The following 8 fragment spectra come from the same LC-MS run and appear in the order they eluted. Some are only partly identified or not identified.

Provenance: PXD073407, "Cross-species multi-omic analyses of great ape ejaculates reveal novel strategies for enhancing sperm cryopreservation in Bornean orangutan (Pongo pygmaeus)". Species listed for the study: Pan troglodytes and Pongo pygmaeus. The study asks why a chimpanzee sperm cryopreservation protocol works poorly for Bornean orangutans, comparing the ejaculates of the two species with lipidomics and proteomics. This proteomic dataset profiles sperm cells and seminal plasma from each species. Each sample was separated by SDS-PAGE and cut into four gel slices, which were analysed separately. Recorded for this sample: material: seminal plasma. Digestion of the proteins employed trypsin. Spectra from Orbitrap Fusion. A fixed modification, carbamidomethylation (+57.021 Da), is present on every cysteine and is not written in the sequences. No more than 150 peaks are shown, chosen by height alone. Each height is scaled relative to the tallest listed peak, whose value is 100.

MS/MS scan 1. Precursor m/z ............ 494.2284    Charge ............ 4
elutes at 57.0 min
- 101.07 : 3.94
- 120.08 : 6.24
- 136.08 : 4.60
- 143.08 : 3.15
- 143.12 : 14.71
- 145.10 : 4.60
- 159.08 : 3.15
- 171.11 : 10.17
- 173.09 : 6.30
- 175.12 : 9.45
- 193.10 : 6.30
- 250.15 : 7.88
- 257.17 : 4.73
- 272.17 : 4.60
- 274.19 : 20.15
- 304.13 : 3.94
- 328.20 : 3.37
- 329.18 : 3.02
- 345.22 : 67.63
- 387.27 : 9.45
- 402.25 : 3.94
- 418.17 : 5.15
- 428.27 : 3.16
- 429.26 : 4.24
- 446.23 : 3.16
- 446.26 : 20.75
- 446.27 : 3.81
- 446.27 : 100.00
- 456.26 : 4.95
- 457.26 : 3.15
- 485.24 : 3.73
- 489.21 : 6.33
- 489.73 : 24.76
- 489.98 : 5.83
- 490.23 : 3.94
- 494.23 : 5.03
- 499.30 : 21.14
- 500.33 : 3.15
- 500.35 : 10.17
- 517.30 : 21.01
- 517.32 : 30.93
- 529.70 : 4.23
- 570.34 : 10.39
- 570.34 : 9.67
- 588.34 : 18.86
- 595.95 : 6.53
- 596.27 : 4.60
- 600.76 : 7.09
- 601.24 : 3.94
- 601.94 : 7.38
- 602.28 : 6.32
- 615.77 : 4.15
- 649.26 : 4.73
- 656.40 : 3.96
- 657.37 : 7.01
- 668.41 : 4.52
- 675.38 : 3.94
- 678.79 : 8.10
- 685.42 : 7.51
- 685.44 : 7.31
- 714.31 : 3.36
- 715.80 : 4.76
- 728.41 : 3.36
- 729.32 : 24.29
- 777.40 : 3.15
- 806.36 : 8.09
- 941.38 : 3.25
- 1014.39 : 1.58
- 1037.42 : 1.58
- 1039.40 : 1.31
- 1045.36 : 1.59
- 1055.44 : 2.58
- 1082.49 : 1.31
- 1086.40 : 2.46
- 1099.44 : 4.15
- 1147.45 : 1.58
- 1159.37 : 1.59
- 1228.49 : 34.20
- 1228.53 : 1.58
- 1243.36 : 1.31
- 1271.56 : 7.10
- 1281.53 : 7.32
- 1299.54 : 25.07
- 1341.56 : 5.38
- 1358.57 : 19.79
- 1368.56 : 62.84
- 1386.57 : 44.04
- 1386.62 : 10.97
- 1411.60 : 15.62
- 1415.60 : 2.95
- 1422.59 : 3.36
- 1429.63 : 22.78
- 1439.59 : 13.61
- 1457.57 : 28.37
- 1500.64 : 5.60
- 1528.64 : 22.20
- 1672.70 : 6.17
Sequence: AVLDVFEEGTEASAATAVR with a calcium ion in place of two protons (+37.947 Da) (unlocalised), good
Ion assignments:
ion	m/z
immonium F	120.08
int(AA)	143.08
a2	143.12
int(AT-CO)	145.10
b2	171.11
int(AT)	173.09
y5-H2O 2+	250.15
y2	274.19
y3-NH3	328.20
y7-H2O 2+	329.18
y3	345.22
y4	446.27
precursor-H2O 4+	489.73
precursor-NH3 4+	489.98
precursor-NH3 4+ M+1	490.23
y5-H2O	499.30
y5	517.32
y6-H2O	570.34
y6	588.34
y12 2+	600.76
y7-H2O	657.37
y7	675.38
y8-H2O	728.41
b8	941.38
b10	1099.44
b11	1228.49
b12-H2O	1281.53
b12	1299.54
a13	1358.57
b13-H2O	1368.56
b13	1386.57
b14-H2O	1439.59
b15	1528.64
y16-H2O	1672.70

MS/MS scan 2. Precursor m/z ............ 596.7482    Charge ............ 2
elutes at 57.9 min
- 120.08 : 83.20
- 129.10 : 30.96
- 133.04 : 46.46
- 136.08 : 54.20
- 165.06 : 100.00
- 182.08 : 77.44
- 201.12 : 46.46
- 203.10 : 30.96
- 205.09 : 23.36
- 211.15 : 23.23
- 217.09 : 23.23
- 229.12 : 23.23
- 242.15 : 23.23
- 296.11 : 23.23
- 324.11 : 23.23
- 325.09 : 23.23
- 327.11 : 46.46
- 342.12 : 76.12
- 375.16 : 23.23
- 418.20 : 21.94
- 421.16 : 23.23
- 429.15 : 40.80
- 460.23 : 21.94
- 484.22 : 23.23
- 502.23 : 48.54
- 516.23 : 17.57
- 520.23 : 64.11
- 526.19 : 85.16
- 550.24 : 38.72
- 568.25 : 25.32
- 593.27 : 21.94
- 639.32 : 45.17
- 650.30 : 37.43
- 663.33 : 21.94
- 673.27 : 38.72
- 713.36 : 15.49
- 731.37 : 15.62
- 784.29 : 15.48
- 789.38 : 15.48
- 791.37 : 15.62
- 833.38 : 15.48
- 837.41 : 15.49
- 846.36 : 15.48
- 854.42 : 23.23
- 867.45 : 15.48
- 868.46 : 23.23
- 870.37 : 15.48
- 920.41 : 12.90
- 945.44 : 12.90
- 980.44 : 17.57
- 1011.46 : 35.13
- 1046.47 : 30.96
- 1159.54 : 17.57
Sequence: FGVTDFPSCY, firm
Mods: only the fixed ones; Elemental formula: C55H73N11O17S; Calculated mass: 1191.4907 Da; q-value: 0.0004
Ion assignments:
ion	m/z
immonium F	120.08
immonium C(cam)	133.04
immonium Y	136.08
y1	182.08
y2	342.12
y3	429.15
b5-H2O	502.23
b5	520.23
y4	526.19
y5	673.27
b8-H2O	833.38

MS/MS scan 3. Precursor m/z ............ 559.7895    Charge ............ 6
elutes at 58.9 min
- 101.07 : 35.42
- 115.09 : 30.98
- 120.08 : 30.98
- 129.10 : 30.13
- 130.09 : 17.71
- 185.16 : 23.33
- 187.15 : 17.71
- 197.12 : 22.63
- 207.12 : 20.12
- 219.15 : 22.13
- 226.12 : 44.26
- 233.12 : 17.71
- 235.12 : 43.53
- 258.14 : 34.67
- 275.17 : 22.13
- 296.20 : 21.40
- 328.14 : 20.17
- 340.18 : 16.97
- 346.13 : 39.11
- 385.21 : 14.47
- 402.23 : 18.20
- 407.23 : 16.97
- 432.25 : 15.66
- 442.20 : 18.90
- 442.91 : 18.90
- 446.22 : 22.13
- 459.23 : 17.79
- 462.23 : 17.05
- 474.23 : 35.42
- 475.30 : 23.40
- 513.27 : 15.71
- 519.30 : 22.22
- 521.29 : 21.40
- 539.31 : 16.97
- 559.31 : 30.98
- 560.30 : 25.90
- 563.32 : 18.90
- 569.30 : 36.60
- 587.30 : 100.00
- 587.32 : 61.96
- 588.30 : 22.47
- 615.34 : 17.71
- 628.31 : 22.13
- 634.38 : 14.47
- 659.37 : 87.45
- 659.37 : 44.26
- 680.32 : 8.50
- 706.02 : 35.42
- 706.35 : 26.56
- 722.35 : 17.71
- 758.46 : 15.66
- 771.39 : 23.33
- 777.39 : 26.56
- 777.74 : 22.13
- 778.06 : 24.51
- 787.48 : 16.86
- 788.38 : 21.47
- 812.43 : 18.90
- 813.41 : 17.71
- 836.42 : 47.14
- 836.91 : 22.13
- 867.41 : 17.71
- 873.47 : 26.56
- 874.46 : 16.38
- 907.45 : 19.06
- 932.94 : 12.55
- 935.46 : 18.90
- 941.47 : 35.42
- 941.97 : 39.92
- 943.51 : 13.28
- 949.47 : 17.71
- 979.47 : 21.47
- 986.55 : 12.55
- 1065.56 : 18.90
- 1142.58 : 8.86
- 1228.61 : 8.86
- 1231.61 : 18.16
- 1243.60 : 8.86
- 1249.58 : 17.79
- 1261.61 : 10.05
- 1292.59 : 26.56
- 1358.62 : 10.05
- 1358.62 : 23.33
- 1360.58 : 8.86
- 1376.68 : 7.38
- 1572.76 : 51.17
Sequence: KTDELPQLVTLPHPNLHGPEILDVPSTVQK + a calcium ion in place of two protons (+37.947 Da) (site open), tentative
Ion assignments:
ion	m/z
immonium Q	101.07
y1-H2O	129.10
y1-NH3	130.09
y2-NH3	258.14
y2	275.17
int(TDE)	346.13
int(PHPN)	446.22
int(PSTVQ)	513.27
a5	559.31
b10 2+	563.32
b5-H2O	569.30
b5	587.30
b5 M+1	588.30
y6	659.37
y19 3+	706.02
y19 3+ M+1	706.35
y21 3+	777.39
b7	812.43
y8	873.47
y17-NH3 2+	932.94
y17 2+	941.47
y17 2+ M+1	941.97
y9	986.55
y11-NH3	1249.58

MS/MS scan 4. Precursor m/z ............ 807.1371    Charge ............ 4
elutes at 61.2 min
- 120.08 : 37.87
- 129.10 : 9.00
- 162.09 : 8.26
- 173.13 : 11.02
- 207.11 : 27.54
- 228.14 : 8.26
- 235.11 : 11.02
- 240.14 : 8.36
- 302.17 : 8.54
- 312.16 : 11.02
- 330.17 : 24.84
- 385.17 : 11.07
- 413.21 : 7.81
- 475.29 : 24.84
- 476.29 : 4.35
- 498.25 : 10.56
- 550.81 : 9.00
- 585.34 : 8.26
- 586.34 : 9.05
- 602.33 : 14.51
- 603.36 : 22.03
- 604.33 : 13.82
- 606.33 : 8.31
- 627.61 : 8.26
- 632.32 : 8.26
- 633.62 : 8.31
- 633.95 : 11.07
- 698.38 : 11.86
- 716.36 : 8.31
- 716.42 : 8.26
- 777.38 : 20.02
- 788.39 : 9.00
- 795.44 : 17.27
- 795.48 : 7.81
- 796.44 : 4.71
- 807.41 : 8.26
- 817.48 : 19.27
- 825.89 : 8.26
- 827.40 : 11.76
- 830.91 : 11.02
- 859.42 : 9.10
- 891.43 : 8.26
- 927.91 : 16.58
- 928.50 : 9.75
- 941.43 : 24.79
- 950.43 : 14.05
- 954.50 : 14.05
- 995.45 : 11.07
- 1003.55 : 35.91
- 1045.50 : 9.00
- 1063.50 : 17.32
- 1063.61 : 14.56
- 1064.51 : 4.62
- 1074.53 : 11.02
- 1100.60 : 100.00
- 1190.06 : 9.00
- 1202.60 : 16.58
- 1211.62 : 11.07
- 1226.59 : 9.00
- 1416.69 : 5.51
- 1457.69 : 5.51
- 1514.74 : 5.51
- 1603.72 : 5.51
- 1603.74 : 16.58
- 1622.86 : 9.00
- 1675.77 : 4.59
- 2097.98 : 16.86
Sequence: FSLESLGISSLQTSDHGTVQPGETIQSQIK plus a calcium ion in place of two protons (+37.947 Da), site not determined, tentative
Ion assignments:
ion	m/z
immonium F	120.08
y1-H2O	129.10
a2	207.11
int(VQ)	228.14
b2	235.11
y5 2+	302.17
y4	475.29
y4 M+1	476.29
y10 2+	550.81
y5-H2O	585.34
y5	603.36
y11-NH3 2+	606.33
b7-H2O	716.36
y6	716.42
y7	817.48
y8-H2O	928.50
b18-NH3 2+	941.43
y9	1003.55
b20 2+	1063.50
y10	1100.60
y22 2+	1190.06
y11-NH3	1211.62
b15	1603.72
y15	1622.86

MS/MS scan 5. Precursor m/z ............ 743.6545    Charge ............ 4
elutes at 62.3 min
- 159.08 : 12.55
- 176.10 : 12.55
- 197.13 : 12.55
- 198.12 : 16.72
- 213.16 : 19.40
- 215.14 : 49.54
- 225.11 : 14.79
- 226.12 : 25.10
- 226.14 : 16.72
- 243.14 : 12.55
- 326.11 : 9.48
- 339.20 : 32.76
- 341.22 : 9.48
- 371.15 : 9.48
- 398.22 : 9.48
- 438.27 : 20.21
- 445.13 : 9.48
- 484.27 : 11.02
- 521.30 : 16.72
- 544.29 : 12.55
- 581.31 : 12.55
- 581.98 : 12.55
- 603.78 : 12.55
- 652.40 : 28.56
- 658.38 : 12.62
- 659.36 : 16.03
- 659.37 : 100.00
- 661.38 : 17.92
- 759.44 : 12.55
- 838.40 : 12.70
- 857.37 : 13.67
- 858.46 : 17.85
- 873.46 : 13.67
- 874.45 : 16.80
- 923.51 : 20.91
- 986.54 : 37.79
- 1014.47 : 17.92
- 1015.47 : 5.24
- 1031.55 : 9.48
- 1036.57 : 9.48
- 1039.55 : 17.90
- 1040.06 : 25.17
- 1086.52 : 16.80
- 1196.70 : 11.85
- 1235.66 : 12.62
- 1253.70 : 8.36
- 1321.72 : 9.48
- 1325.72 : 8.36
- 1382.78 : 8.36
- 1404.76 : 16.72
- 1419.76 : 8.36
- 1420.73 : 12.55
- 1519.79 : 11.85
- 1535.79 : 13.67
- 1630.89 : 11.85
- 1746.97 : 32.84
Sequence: ELPQLVTLPHPNLHGPEILDVPSTVQK, good
Mods: none; Elemental formula: C135H219N35O40; Calculated mass: 2970.6179 Da; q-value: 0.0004
Ion assignments:
ion	m/z
a2	215.14
b2	243.14
int(LPQ)	339.20
int(QLV)	341.22
b16 3+	581.98
int(PQLVTL)	652.40
y6	659.37
y8	873.46
y9	986.54
y19 2+	1039.55
y19 2+ M+1	1040.06
b12-H2O	1321.72
y12	1325.72
y13	1382.78
b26-NH3 2+	1404.76
y14	1519.79
y16	1746.97

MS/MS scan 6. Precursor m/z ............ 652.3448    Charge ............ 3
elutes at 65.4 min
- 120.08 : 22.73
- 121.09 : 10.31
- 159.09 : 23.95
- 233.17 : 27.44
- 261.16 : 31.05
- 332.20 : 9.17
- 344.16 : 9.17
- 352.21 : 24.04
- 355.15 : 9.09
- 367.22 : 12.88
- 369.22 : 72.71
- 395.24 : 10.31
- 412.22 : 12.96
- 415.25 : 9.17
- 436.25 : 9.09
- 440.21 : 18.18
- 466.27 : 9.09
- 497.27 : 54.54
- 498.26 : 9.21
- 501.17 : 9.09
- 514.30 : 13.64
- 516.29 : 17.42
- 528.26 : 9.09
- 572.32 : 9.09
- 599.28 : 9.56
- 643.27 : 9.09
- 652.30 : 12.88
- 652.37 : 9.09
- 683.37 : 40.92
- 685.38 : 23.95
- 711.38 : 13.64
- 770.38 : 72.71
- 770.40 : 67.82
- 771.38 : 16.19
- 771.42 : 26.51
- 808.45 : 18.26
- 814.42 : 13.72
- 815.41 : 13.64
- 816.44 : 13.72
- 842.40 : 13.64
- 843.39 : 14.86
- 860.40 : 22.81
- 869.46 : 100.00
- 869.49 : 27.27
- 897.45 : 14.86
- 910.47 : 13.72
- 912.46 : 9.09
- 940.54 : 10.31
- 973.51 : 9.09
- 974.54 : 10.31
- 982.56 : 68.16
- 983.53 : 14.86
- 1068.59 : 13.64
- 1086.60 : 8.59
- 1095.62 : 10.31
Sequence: FLATTPNS[Formyl]LLVSWQPPR, good
Mods: formylation on S8; Elemental formula: C91H139N23O25; Calculated mass: 1954.0312 Da; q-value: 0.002
Ion assignments:
ion	m/z
immonium F	120.08
immonium W	159.09
a2	233.17
b2	261.16
b3	332.20
y3	369.22
int(PNS[Formyl]L)	440.21
y4	497.27
b5-H2O	516.29
int(PNS[Formyl]LLV)	652.37
y5	683.37
y12 2+	711.38
y6	770.40
b8-H2O	842.40
b8-NH3	843.39
b8	860.40
y7	869.46
b9	973.51
y8	982.56
b10-H2O	1068.59
b10	1086.60
y9	1095.62

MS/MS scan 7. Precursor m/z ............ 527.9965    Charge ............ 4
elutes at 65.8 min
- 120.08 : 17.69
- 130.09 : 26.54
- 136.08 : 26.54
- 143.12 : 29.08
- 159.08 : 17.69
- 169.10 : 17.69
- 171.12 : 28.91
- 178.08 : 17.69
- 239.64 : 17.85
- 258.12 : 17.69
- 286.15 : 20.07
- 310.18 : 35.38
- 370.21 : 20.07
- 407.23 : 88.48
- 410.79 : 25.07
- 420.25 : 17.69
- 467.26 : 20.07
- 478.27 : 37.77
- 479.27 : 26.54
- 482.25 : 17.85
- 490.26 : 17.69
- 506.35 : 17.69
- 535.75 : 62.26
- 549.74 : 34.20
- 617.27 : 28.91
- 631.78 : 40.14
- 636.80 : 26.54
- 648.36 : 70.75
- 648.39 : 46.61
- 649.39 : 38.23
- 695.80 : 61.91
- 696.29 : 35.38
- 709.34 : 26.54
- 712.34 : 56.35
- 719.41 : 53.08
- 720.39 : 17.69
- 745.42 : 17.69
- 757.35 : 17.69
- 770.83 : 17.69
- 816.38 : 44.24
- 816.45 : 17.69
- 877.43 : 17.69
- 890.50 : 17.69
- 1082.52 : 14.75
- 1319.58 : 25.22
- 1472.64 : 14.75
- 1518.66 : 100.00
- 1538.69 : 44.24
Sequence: ADAVTLDGGFIYEAGLAPYK with a calcium ion in place of two protons (+37.947 Da) (unlocalised), tentative
Ion assignments:
ion	m/z
immonium F	120.08
y1-NH3	130.09
immonium Y	136.08
y4 2+	239.64
y2	310.18
y3	407.23
y4	478.27
y6	648.36
y13 2+	712.34
y7	719.41
b15	1518.66
y14	1538.69

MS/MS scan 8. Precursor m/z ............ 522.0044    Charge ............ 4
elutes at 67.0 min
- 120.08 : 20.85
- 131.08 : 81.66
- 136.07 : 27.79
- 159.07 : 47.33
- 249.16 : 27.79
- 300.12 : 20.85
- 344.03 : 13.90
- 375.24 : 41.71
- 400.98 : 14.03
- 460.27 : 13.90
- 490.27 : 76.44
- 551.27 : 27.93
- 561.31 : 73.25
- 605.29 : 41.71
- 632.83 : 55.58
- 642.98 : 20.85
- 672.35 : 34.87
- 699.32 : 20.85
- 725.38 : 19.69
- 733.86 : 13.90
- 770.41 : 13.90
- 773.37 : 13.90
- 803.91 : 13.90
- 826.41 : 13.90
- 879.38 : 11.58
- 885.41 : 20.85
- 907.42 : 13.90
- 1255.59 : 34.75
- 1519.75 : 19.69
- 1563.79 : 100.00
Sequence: SALYSPSDPLTLLQADTVR + a calcium ion in place of two protons (+37.947 Da) (site open), tentative
Ion assignments:
ion	m/z
a2	131.08
immonium Y	136.07
b2	159.07
y3	375.24
y4	490.27
y5	561.31
y6-NH3	672.35
y13 2+	733.86
y14-H2O 2+	773.37
y16 2+	907.42
y14	1563.79